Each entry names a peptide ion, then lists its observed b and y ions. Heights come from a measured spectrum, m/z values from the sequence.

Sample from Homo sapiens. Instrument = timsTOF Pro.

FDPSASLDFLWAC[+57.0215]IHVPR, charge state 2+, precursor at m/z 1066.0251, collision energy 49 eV
621.383 100 "y5", 371.240 75 "y3", 508.299 40 "y4", 781.414 37 "y6", 1151.614 37 "y9"

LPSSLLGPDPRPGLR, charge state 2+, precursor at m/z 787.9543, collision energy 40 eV
695.431 100 "y6", 880.477 39 "b9", 442.277 27 "y4", 1133.631 21 "b11", 498.292 20 "b5", 611.376 17 "b6", 1077.616 13 "y10", 964.532 12 "y9", 385.208 10 "b4", 298.176 7 "b3"
668.398 6 "b7", 598.378 3 "y5"

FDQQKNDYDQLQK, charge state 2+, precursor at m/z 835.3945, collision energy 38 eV
275.171 100 "y2", 391.161 52 "b3", 876.385 46 "b7", 519.220 43 "b4", 516.314 40 "y4", 388.255 39 "y3", 909.431 30 "y7", 794.404 25 "y6", 761.358 23 "b6", 1154.475 22 "b9"
1023.474 20 "y8", 1039.448 20 "b8", 631.341 18 "y5", 1151.569 17 "y9", 1279.628 7 "y10", 647.315 6 "b5", 1282.533 6 "b10"

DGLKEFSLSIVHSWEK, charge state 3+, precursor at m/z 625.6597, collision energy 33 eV
462.235 100 "y3", 493.259 64 "y8^2", 286.140 56 "b3", 785.394 54 "y6", 686.326 53 "y5", 343.666 48 "y5^2", 731.372 46 "y12^2", 864.933 44 "b15^2", 393.201 39 "y6^2", 414.235 36 "b4"
777.378 35 "b7", 795.420 35 "y13^2", 549.267 29 "y4", 549.801 28 "y9^2", 707.372 22 "b13^2", 977.494 21 "b9", 690.346 18 "b6", 880.473 17 "y15^2", 890.462 17 "b8", 985.510 11 "y8"
543.277 9 "b5"

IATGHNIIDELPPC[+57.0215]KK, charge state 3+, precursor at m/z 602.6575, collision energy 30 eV
629.344 100 "y5", 594.299 66 "b6", 315.176 48 "y5^2", 589.314 48 "b11^2", 266.649 39 "y4^2", 707.383 33 "b7", 846.941 32 "y15^2", 532.772 31 "b10^2", 732.387 31 "y12^2", 354.195 28 "b7^2"
532.291 27 "y4", 1099.582 23 "y9", 1064.537 17 "b10", 1326.709 16 "y11", 986.498 13 "y8", 606.836 13 "y10^2", 742.428 13 "y6", 435.238 12 "y3", 468.251 12 "b9^2", 935.495 12 "b9"
811.422 11 "y14^2", 820.468 11 "b8", 766.382 8 "b14^2", 480.257 6 "b5", 493.752 6 "y8^2", 371.718 5 "y6^2"

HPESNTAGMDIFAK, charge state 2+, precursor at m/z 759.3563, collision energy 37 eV
794.343 100 "b8", 218.150 93 "y2", 565.237 76 "b5", 235.119 66 "b2", 365.218 64 "y3", 737.321 62 "b7", 478.302 56 "y4", 593.329 54 "y5", 781.391 53 "y7", 1153.494 47 "b11"
852.428 45 "y8", 1040.410 43 "b10", 953.476 40 "y9", 1154.551 38 "y11", 364.162 35 "b3", 724.370 32 "y6", 925.383 32 "b9", 666.284 30 "b6", 1067.519 22 "y10", 1380.646 21 "y13"
1283.594 19 "y12", 1300.563 9 "b12"

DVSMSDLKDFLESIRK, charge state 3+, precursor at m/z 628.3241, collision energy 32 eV
624.869 100 "y10^2", 568.327 90 "y9^2", 632.373 76 "y5", 834.935 73 "y14^2", 302.135 70 "b3", 725.899 63 "y12^2", 791.419 63 "y13^2", 504.280 48 "y8^2", 252.169 45 "y4^2", 892.525 43 "y7"
1007.552 43 "y8", 496.224 42 "b9^2", 446.766 38 "y7^2", 626.300 38 "b11^2", 690.821 29 "b12^2", 1248.731 29 "y10", 682.383 28 "y11^2", 433.175 26 "b4", 1450.790 24 "y12", 745.457 22 "y6"
1135.647 13 "y9", 876.413 12 "b8", 1363.758 12 "y11", 503.330 11 "y4"